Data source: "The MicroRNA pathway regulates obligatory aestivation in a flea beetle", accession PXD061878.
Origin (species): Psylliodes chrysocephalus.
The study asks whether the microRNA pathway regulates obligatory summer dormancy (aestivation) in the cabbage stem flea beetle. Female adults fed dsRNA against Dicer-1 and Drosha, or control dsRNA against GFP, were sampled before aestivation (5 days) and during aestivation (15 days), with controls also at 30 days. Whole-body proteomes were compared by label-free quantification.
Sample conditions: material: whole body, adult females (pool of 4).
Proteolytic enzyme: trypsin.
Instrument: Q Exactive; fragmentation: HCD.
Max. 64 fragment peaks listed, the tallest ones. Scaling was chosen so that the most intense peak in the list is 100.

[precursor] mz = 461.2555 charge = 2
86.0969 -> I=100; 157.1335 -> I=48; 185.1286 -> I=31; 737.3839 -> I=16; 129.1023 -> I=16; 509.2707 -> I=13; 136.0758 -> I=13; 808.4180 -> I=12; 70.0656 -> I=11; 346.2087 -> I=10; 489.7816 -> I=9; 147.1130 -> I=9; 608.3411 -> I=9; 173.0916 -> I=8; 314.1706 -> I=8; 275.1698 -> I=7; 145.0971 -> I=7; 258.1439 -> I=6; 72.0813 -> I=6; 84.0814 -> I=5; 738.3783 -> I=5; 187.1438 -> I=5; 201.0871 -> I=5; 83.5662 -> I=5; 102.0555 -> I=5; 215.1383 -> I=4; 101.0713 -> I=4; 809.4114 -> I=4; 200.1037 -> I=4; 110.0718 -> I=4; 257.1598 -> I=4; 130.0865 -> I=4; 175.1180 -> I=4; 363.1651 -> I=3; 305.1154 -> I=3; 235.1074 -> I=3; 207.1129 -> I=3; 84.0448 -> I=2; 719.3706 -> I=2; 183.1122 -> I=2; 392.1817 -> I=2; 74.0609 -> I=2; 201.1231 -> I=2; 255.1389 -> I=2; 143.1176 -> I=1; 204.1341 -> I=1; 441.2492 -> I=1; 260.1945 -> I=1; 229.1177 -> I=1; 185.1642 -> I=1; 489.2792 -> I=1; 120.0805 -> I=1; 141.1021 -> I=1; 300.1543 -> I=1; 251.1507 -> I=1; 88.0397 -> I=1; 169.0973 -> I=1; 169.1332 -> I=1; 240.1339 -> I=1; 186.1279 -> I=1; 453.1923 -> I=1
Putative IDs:
* LAEVYAQK: 99%
Mods: none
Chemical formula: C42H68N10O13
Backbone bonds with an ion: 7 of 7
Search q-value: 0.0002
Protein match: Uncharacterized protein (PSYICH_LOCUS14928, A0A9P0GMS7)
Residues: 1934-1941
Protein's organism: Psylliodes chrysocephalus
Precursor neutral mass: 920.496 Da
Peak annotations: 147.11 [y1], 275.17 [y2], 346.21 [y3], 509.27 [y4], 255.14 [y4++], 608.34 [y5], 737.38 [y6], 808.42 [y7], 185.13 [b2], 314.17 [b3], 129.10 [y1-H2O], 130.09 [y1-NH3], 257.16 [y2-H2O], 258.14 [y2-NH3], 719.37 [y6-H2O], 157.13 [a2], 173.09 [int. AE-CO], 200.10 [int. AQ], 201.09 [int. AE], 201.12 [int. EV-CO], 207.11 [int. YA-CO], 229.12 [int. EV], 235.11 [int. YA], 300.15 [int. AEV], 363.17 [int. YAQ], 392.18 [int. EVY], 72.08 [imm. V], 84.04 [imm. E-H2O], 84.08 [imm. K-NH3], 86.10 [imm. L/I], 101.07 [imm. Q], 102.06 [imm. E], 136.08 [imm. Y]